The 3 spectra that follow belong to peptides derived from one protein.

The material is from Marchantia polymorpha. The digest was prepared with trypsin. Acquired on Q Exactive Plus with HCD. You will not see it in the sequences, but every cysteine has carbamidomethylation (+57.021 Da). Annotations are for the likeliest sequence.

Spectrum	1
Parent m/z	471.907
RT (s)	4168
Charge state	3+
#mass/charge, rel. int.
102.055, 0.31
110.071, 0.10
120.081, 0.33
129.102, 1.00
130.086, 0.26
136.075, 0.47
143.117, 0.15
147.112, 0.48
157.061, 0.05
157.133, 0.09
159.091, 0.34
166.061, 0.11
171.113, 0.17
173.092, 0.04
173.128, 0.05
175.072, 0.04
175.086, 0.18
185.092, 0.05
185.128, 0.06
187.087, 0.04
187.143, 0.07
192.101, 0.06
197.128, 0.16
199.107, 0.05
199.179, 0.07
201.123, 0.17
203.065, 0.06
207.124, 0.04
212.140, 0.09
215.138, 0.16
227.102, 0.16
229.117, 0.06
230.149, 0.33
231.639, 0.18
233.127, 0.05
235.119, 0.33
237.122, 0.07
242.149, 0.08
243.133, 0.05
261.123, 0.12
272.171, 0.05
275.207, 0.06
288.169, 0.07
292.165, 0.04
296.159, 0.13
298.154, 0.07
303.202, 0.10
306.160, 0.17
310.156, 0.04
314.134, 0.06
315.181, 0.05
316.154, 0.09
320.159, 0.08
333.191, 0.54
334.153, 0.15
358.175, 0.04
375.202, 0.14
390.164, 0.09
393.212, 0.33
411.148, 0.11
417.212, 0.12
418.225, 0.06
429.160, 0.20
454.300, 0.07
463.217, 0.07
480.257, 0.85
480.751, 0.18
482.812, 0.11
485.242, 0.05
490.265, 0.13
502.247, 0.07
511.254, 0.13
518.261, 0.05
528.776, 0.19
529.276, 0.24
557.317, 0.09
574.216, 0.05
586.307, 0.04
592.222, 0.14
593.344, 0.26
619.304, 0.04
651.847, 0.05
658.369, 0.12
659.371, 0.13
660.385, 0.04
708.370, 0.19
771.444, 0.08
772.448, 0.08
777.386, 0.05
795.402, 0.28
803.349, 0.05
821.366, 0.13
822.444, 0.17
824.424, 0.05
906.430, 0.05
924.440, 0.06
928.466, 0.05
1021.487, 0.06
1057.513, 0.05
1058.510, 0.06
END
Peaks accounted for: y1-H2O (129.102) | y3 (480.257) | y2 (333.191) | y1 (147.112) | imm Y (136.075) | imm W (159.091) | b3 (393.212) | b2 (230.149) | imm F (120.081) | imm E (102.055) | y6 (795.402) | y4 (593.344) | y1-NH3 (130.086) | int PESD (429.160) | y5 (708.370) | int DI-CO (201.123) | int FW-CO (306.160) | int PE (227.102) | int FW (334.153) | b3-H2O (375.202) | y8²⁺ (511.254) | b4 (490.265) | b7 (821.366) | int YP (261.123) | b2-H2O (212.140) | int YPE (390.164) | b4-NH3²⁺ (237.122) | y8-H2O²⁺ (502.247) | int SDIF (463.217) | int SD (203.065) | y8 (1021.487) | int DI (229.117) | y7 (924.440) | int PES (314.134) | int YP-CO (233.127) | int PE-CO (199.107) | y6-H2O (777.386) | b7-H2O (803.349) | y2-H2O (315.181) | int KYPE (518.261) | y7-H2O (906.430) | b5²⁺ (310.156) | int KY (292.165) | int SD-CO (175.072) | b5 (619.304)
Proposed peptides:
* TKYPESDIFWK | 99%

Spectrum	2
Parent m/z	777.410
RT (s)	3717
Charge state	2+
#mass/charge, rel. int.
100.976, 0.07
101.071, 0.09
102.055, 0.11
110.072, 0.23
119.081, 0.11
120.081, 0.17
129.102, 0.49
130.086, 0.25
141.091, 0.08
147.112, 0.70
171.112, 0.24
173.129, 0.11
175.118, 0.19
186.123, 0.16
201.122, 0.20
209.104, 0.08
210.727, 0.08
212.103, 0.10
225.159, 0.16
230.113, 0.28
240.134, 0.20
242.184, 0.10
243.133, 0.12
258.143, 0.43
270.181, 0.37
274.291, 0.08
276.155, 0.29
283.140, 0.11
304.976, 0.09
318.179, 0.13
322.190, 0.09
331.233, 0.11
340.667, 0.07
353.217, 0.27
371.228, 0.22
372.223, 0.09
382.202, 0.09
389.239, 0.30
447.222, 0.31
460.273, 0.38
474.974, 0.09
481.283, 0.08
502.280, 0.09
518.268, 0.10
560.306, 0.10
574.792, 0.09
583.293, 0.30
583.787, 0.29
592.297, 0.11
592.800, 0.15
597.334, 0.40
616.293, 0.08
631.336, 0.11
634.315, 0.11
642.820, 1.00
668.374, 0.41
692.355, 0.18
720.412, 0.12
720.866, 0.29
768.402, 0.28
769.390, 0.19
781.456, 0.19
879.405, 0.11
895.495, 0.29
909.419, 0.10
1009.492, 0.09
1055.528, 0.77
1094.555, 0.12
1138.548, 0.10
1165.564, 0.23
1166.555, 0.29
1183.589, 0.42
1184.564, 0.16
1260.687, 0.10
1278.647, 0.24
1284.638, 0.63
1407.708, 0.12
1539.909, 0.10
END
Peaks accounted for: y11²⁺ (642.820) | y9 (1055.528) | y1 (147.112) | y11 (1284.638) | y1-H2O (129.102) | y2-H2O (258.143) | y10 (1183.589) | y6 (668.374) | y5 (597.334) | y4 (460.273) | b3 (270.181) | y3 (389.239) | b11²⁺ (583.293) | y10-NH3²⁺ (583.787) | y2 (276.155) | y10-NH3 (1166.555) | y8 (895.495) | y13²⁺ (720.866) | p-H2O²⁺ (768.402) | int TQ (230.113) | b4-H2O (353.217) | y1-NH3 (130.086) | b2 (171.112) | b12 (1278.647) | b11 (1165.564) | imm H (110.072) | b4 (371.228) | int VT (201.122) | y7 (781.456) | y12²⁺ (692.355) | y10²⁺+i (592.800) | b13 (1407.708) | int LE (243.133) | int VT-CO (173.129) | imm E (102.055) | y10²⁺ (592.297) | y11-NH3²⁺ (634.315) | a3 (242.184) | int TQ-H2O (212.103) | imm Q (101.071) | b5-H2O (481.283) | int AH (209.104)
Proposed peptides:
* LGVTQCNIAHALEK | 99%

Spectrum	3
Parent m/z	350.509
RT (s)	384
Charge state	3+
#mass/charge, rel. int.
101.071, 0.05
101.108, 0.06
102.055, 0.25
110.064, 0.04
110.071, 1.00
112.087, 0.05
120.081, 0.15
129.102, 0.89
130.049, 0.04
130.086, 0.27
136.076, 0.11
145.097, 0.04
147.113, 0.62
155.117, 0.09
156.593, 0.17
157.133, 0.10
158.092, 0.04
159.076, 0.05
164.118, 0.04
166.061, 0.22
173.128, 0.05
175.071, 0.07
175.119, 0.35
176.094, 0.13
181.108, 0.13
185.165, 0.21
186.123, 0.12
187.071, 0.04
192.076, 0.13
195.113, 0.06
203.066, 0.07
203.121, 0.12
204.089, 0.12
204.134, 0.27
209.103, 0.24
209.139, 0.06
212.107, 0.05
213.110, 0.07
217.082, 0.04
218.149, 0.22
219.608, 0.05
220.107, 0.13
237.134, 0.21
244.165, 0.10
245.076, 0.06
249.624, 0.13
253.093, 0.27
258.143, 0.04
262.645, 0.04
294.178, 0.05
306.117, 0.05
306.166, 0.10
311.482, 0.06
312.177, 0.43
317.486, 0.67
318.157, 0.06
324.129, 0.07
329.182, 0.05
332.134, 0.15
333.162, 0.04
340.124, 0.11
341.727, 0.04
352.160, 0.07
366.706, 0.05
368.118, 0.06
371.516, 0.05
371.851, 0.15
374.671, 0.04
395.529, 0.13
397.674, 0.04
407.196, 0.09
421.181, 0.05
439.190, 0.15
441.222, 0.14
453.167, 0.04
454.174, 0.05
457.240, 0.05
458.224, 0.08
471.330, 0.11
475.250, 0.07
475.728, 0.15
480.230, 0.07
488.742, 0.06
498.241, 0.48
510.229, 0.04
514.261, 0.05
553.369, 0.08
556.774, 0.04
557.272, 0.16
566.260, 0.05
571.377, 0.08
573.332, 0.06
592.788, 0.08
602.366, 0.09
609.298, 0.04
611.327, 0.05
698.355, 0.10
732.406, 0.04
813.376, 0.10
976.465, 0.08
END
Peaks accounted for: imm H (110.071) | y8³⁺ (317.486) | y4 (498.241) | y2 (312.177) | y1 (175.119) | imm E (102.055) | b2 (237.134) | y2²⁺ (156.593) | y8²⁺ (475.728) | b4 (439.190) | y3 (441.222) | y4²⁺ (249.624) | int HDS (340.124) | y7 (813.376) | y6 (698.355) | y5²⁺ (306.166) | y7²⁺ (407.196) | y4-H2O (480.230) | int GEH (324.129) | b3 (352.160) | a2 (209.139) | int GEH-H2O (306.117) | y5 (611.327) | imm R-NH3 (112.087) | y3-H2O²⁺ (212.107) | b4-H2O (421.181) | y1-NH3 (158.092) | b2-H2O²⁺ (110.064) | b6 (609.298) | int SLG (258.143)
Proposed peptides:
* VHDSLGEHR | 99%

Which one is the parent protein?
Sucrose synthase (MARPO_0122s0057, A0A2R6W9W3).

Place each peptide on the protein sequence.
VHDSLGEHR (11-19), LGVTQCNIAHALEK (424-437), TKYPESDIFWK (438-448).

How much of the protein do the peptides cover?
A total of 34 of 832 residues (4%).